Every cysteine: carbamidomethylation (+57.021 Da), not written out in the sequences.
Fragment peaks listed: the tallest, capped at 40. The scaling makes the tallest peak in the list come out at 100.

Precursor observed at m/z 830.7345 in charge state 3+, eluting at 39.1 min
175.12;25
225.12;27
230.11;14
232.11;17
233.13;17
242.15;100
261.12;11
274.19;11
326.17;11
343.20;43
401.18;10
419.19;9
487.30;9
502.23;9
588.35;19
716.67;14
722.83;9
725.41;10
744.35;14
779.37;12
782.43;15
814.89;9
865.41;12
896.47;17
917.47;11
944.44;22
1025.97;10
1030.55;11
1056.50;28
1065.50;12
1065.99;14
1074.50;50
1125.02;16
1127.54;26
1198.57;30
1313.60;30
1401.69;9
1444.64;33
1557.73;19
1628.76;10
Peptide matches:
* IQTPYGTTALMDAACNGHTNVVR [secure, 99%]
Formula: C104H168N32O35S2; Explained intensity: 91%; Bond coverage: 19 of 22; Residues whose order the peaks leave open: I1-Q2, G6-T7, N20-V21
Peak identities: y1 175.12; y2 274.19; y4 487.30; y5 588.35; y6 725.41; y7 782.43; y8 896.47; y9 1056.50; y10 1127.54; y11 1198.57; y12 1313.60; y13 1444.64; y13^2 722.83; y14 1557.73; y14^2 779.37; y15 1628.76; y15^2 814.89; y16^2 865.41; y18^2 944.44; y19^2 1025.97; y20^2 1074.50; y20^3 716.67; y21^2 1125.02; b2 242.15; b3 343.20; y20-18^2 1065.50; y20-17^2 1065.99; b2-17 225.12; b3-17 326.17; b7-17 744.35; internal QT 230.11; internal PY-28 233.13; internal PY 261.12; internal TPYG 419.19

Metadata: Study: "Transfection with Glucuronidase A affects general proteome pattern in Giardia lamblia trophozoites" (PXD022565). Origin (species): Giardia duodenalis assemblage B. Sample conditions: strain: WBC6; material: trophozoites; genotype: wild type (untransfected); medium: modified TYI-S-33. Peptides were produced with trypsin as the protease. These are HCD spectra acquired on Q Exactive HF.